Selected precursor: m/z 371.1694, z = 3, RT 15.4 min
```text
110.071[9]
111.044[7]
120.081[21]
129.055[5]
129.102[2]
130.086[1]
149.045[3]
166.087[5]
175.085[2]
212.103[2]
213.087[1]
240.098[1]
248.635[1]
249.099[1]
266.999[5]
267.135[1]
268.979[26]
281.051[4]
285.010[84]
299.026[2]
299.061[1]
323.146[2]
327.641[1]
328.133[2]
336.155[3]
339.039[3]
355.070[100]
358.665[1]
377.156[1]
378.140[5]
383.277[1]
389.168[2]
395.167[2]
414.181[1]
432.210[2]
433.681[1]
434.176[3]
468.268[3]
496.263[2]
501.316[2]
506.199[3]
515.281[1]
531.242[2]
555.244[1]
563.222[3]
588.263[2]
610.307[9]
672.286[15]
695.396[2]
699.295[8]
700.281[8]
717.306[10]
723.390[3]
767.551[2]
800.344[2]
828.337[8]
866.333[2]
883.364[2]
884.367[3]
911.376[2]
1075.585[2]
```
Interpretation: QEHQGHQTF
Posterior probability: 99%
PTMs: none
Error: +1.9 ppm
Share of listed intensity explained: 22%
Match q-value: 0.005
Interpreted peaks: 166.09 -> y1, 267.14 -> y2, 395.17 -> b3, 717.31 -> b6, 240.10 -> b2-H2O, 377.16 -> b3-H2O, 378.14 -> b3-NH3, 506.20 -> b4-NH3, 563.22 -> b5-NH3, 699.30 -> b6-H2O, 700.28 -> b6-NH3, 828.34 -> b7-NH3, 414.18 -> b7-H2O²⁺, 323.15 -> HQG internal, 110.07 -> immonium H, 120.08 -> immonium F

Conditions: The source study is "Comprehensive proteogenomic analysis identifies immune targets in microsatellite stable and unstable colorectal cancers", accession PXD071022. Sample origin: Homo sapiens. The peptides under study were measured in the absence of a protease digestion step. For these measurements the instrument was Orbitrap Ascend.